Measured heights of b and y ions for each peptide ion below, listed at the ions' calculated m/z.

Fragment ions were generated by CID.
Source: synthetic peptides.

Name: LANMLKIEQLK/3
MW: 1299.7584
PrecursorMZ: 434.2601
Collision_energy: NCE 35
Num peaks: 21
130.602 1 y2^2+
147.113 5 y1
185.128 18 b2
260.197 6 y2
315.695 20 y5^2+
336.199 14 b6^2+
379.742 2 y6^2+
388.255 8 y3
392.741 6 b7^2+
457.262 1 b8^2+
501.804 5 y8^2+
517.298 38 y4
521.292 5 b9^2+
543.296 2 b5
558.826 100 y9^2+
577.834 5 b10^2+
594.344 51 y10^2+
630.382 32 y5
671.391 8 b6
784.475 1 b7
1041.576 2 b9

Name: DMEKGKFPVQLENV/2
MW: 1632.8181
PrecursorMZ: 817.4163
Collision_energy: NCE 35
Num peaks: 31
247.075 3 b2
361.172 3 y3
376.117 15 b3
467.229 2 b8^2+
474.256 9 y4
504.212 7 b4
516.763 3 b9^2+
537.303 1 y9^2+
561.234 11 b5
565.814 2 y10^2+
580.792 5 b10^2+
602.314 15 y5
629.861 50 y11^2+
637.334 17 b11^2+
689.329 45 b6
694.383 16 y12^2+
701.383 53 y6
758.877 100 b13^2+
759.903 76 y13^2+
798.436 93 y7
836.397 59 b7
933.450 4 b8
945.504 55 y8
1032.518 41 b9
1073.599 10 y9
1130.620 61 y10
1160.577 45 b10
1258.715 10 y11
1273.661 24 b11
1387.758 3 y12
1402.703 14 b12

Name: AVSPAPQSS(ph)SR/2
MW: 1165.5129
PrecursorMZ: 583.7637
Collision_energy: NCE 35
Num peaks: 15
258.145 6 b3
262.151 1 y2
322.624 1 y5^2+
371.150 4 y6^2+
406.669 10 y7^2+
426.235 7 b5
429.149 1 y3
455.195 62 y8^2+
498.711 100 y9^2+
516.181 4 y4
651.346 2 b7
741.293 16 y6
812.330 2 y7
909.383 14 y8
996.415 5 y9

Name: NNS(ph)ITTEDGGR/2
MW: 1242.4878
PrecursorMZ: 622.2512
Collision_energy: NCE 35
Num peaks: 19
229.093 9 b2
232.140 1 y2
289.162 14 y3
396.091 6 b3
404.189 23 y4
424.709 1 y8^2+
508.208 2 y9^2+
509.176 5 b4
533.231 20 y5
565.230 60 y10^2+
610.223 10 b5
634.279 35 y6
711.271 2 b6
735.327 100 y7
840.313 3 b7
848.411 23 y8
955.340 5 b8
1015.409 10 y9
1069.383 2 b10